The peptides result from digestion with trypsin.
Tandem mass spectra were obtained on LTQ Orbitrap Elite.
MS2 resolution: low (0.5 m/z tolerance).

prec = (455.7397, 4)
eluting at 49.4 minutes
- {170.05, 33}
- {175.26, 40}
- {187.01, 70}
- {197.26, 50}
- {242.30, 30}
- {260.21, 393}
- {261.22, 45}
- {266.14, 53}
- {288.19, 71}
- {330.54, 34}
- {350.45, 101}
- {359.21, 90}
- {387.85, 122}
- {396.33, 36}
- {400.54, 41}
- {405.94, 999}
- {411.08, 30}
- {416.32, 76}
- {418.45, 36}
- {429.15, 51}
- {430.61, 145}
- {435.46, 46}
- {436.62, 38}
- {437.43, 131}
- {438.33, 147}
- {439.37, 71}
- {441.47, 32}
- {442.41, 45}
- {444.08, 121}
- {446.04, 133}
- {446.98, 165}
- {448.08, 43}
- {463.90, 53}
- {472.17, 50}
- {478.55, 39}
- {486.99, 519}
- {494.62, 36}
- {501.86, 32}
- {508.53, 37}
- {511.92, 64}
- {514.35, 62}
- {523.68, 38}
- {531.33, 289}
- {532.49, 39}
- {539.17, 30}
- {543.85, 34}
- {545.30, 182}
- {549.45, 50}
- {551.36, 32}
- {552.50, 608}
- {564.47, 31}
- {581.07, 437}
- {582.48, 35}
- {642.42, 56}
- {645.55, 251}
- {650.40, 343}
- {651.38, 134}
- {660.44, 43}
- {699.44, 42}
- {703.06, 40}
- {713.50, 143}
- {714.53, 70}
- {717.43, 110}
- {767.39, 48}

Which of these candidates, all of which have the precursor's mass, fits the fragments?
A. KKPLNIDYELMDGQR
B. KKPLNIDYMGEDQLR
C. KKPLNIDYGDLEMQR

Answer: B

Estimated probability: 99%
Ions assigned: b9++ 552.50, b8++ 486.99, b10++ 581.07, y4 531.33, b11++ 645.55, b11+++ 430.61, b10+++ 387.85, y6 717.43, y6++ 359.21, y3 416.32, y2 288.19, y5 660.44, y4 13C 532.49